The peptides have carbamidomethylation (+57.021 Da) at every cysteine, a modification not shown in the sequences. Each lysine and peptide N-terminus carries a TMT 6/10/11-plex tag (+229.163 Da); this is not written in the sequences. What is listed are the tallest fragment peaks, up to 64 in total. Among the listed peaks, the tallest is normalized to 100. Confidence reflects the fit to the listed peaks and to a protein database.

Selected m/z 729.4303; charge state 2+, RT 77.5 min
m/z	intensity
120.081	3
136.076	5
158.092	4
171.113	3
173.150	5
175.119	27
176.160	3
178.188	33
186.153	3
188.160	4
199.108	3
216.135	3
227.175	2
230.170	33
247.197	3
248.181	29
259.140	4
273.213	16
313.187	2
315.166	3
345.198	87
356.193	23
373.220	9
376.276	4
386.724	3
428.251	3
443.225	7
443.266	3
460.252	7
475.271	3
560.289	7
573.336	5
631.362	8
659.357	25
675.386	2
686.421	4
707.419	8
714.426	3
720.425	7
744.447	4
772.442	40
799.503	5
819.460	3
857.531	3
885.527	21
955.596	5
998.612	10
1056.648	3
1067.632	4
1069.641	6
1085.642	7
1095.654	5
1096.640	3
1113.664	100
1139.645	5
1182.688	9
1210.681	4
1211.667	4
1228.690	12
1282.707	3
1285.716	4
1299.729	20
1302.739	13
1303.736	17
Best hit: no reliable match
Neutral mass: 1456.846 Da

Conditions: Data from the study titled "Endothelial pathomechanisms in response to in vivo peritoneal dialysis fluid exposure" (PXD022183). The sample was obtained from Homo sapiens. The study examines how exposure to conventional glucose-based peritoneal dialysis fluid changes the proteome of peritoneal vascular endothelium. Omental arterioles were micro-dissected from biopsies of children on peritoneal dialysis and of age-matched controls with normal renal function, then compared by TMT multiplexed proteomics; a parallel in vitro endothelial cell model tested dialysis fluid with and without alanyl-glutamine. Protease for the digest: trypsin. Setup: Q Exactive, HCD.